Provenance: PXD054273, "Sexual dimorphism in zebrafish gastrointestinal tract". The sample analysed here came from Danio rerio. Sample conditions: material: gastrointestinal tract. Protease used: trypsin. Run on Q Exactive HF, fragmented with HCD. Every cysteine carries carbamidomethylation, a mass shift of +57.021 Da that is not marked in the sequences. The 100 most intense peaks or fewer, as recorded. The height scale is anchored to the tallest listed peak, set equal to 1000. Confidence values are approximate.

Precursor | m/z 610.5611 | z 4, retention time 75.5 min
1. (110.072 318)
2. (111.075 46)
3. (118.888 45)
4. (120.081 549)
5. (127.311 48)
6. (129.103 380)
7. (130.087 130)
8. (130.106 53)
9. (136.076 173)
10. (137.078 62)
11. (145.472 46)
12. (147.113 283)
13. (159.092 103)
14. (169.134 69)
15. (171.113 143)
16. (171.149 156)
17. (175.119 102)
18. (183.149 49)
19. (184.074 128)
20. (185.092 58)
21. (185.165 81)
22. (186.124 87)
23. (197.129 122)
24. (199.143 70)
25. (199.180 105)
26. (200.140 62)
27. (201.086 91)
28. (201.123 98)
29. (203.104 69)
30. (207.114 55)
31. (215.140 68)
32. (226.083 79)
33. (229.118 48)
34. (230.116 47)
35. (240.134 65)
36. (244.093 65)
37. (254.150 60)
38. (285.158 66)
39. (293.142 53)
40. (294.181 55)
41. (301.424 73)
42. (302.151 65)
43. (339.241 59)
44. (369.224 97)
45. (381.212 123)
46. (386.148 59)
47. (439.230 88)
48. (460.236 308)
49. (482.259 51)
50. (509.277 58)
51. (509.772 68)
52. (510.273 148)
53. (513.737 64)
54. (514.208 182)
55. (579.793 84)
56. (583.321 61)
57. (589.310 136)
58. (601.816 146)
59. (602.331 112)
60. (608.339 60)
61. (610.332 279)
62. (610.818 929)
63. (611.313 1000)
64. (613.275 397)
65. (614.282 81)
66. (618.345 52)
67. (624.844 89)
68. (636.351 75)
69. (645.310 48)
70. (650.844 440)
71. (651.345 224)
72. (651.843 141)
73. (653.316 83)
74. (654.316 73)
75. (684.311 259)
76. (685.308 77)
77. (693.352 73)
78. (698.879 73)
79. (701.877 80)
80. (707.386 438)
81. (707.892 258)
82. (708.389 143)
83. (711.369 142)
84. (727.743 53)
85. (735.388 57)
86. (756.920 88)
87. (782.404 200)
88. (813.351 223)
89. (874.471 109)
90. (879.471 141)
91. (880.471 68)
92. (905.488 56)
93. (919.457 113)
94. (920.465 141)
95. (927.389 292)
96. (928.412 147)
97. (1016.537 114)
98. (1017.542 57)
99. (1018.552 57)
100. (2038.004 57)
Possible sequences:
- (fo)-YGHQVAENVLGNIHTHFISFK (60%)
- another sequence or form (40%)
Neutral mass: 2438.215 Da
Fragment annotation: {"110.072": "imm. H", "111.075": "imm. H iso1", "120.081": "imm. F", "129.103": "y1-H2O", "130.087": "y1-NH3", "130.106": "y1-H2O iso1", "136.076": "imm. Y", "147.113": "y1", "171.113": "internal VA", "201.086": "internal AE", "201.123": "internal IS", "226.083": "internal EN-H2O", "244.093": "internal EN", "285.158": "internal LGN", "294.181": "y2", "381.212": "y3", "386.148": "b3", "513.737": "b9 2+", "514.208": "b4", "613.275": "b5", "614.282": "b5 iso1", "650.844": "y11 2+", "651.345": "y11 2+ iso1", "651.843": "y11 2+ iso2", "684.311": "b6", "685.308": "b6 iso1", "698.879": "y12-NH3 2+", "707.386": "y12 2+", "707.892": "y12 2+ iso1", "708.389": "y12 2+ iso2", "756.920": "y13 2+", "813.351": "b7", "879.471": "y7", "880.471": "y7 iso1", "927.389": "b8", "1016.537": "y8", "1017.542": "y8 iso1", "1018.552": "y18-H2O 2+"}